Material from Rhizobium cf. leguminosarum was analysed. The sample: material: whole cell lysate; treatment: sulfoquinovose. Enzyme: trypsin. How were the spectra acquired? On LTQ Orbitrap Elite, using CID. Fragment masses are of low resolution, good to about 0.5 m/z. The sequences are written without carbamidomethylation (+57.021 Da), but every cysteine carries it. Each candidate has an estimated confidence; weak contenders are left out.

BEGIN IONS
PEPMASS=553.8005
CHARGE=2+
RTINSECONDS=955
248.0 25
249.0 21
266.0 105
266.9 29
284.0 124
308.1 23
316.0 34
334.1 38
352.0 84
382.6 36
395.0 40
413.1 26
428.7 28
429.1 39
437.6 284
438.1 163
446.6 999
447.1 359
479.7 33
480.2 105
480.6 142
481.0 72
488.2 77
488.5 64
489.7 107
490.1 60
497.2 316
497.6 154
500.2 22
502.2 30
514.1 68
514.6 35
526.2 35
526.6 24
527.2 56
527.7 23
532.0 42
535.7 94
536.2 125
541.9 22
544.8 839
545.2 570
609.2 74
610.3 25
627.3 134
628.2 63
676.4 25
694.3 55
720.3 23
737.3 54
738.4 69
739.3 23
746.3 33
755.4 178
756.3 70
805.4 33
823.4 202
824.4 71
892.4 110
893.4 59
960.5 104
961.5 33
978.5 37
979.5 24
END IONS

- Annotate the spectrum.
  284.0 y2
413.1 y3
526.2 y4
627.3 y5
755.4 y6
892.4 y7
446.6 y7++
497.2 y8++
352.0 b3
480.2 b4
694.3 b6
823.4 b7
960.5 b8
480.6 b8++
609.2 y5-H2O
737.3 y6-H2O
738.4 y6-NH3
437.6 y7-H2O++
334.1 b3-H2O
676.4 b6-H2O
805.4 b7-H2O
544.8 prec-H2O++
628.2 y5 13C
739.3 y6-NH3 13C
756.3 y6 13C
824.4 b7 13C
893.4 y7 13C
961.5 b8 13C

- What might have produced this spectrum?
  * ITHQTLEHK - 99%